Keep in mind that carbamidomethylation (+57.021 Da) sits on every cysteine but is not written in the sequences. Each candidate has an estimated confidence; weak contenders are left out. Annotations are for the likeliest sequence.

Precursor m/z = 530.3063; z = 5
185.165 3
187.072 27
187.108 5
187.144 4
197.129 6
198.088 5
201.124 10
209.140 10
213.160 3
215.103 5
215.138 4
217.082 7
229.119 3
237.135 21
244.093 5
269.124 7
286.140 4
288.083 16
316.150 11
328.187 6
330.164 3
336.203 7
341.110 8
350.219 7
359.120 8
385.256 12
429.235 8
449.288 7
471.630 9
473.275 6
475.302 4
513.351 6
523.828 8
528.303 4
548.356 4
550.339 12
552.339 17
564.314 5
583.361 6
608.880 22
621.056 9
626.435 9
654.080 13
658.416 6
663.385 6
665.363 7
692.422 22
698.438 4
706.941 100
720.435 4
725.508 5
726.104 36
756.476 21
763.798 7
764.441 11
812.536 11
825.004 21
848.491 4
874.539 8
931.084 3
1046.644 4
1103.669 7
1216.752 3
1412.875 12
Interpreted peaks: 185.165 (int. VL-CO), 187.072 (b2), 187.108 (int. SV), 187.144 (int. LT-CO), 197.129 (int. VP), 201.124 (int. DL-CO), 209.140 (int. VH-CO), 213.160 (int. VL), 215.103 (int. DV), 215.138 (int. LT), 217.082 (int. TD), 229.119 (int. DL), 237.135 (int. VH), 244.093 (b3), 286.140 (int. GDL), 288.083 (int. DGD), 316.150 (int. TDV), 328.187 (int. DVL), 330.164 (int. DLT), 336.203 (int. VHV), 341.110 (b4-H2O), 350.219 (int. LVH), 359.120 (b4), 385.256 (y3), 429.235 (int. LTDV), 449.288 (int. VLVH), 471.630 (y13 3+), 475.302 (y8 2+), 513.351 (y4), 523.828 (y9 2+), 550.339 (y15 3+), 552.339 (y10 2+), 583.361 (y16 3+), 608.880 (y11 2+), 621.056 (y17 3+), 626.435 (y5), 654.080 (y18 3+), 658.416 (y12 2+), 692.422 (y19 3+), 706.941 (y13 2+), 725.508 (y6), 726.104 (y20 3+), 756.476 (y14 2+), 763.798 (y21 3+), 812.536 (y7), 825.004 (y15 2+), 874.539 (y16 2+), 931.084 (y17 2+), 1046.644 (y9), 1103.669 (y10), 1216.752 (y11), 1412.875 (y13)
Hits:
1. ADGDLTDVLVHVPVIGPHSVIKPLR (confidence 0.99)
Mods: none; Formula: C120H199N33O34; Error: +3.5 ppm; Cleavages seen: 21 of 24; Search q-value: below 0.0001; From protein: Uncharacterized protein (GPY51_05935, A0A6L9JNW5); Protein positions: 48-72; Taxon: Photorhabdus laumondii; Precursor neutral mass: 2646.495 Da; Order not fixed by the main ion series: A1-D2, P23-R25

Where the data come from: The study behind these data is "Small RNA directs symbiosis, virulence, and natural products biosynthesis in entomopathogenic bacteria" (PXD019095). The sample was obtained from Photorhabdus laumondii. Protease used: trypsin. The instrument in this experiment was Q Exactive.